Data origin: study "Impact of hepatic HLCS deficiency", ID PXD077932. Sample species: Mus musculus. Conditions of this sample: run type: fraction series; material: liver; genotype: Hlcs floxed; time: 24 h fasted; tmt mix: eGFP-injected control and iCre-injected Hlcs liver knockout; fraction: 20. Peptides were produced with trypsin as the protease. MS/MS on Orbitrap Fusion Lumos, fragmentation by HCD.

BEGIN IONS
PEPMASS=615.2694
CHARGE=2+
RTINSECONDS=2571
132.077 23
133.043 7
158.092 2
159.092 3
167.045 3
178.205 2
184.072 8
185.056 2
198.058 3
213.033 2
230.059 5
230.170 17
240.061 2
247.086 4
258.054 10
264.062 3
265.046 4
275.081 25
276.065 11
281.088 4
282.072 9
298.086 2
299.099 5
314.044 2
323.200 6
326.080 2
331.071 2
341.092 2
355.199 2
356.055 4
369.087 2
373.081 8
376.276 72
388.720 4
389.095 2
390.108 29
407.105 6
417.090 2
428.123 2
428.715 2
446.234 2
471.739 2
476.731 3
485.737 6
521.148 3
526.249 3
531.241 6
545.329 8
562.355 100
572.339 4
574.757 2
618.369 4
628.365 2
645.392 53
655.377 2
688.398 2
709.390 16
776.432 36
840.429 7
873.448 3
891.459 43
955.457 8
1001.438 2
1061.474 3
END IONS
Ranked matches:
1. NC[Carbamidomethyl]DMM[Oxidation]WK[TMT6plex] [99%]
Modifications: carbamidomethylation on C2, oxidation on M5 and a TMT 6/10/11-plex tag on K7 | Monoisotopic mass: 1228.5242 Da | Precursor mass error: +0.1 ppm | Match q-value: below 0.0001 | Source protein: Dihydropteridine reductase (Qdpr, Q8BVI4) | Position in protein: 100-106 | Measured neutral mass: 1228.524 Da | Residues whose order the peaks leave open: N1-C2
What each peak is: y1 = 376.276; y2 = 562.355; y3 = 709.390; y4 = 840.429; y5 = 955.457; b2 = 275.081; b3 = 390.108; b4 = 521.148; y2-NH3 = 545.329; y3-CH4SO = 645.392; y4-CH4SO = 776.432; y5-CH4SO = 891.459; b2-NH3 = 258.054; b3-NH3 = 373.081; a2 = 247.086; int(C[Carbamidomethyl]D) = 276.065; int(C[Carbamidomethyl]DM) = 407.105; imm. C(cam) = 133.043; imm. W = 159.092; tag ion = 230.170